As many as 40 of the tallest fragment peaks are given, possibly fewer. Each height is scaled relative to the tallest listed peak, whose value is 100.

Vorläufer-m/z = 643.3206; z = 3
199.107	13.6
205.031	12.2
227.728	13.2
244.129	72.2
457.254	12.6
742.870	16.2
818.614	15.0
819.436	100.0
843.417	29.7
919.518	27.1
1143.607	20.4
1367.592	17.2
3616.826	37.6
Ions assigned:
819.436: y9
742.870: y15(2+)
244.129: b3 +SGV
First choice: SGVAENEVSHVSTGGGATLR - 0.60

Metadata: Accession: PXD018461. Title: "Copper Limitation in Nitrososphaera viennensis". Biological source: Nitrososphaera viennensis EN76. Digestion: trypsin. The instrument used was Q Exactive Plus. Fragments with a clear isotope pattern were recalculated as singly charged ions.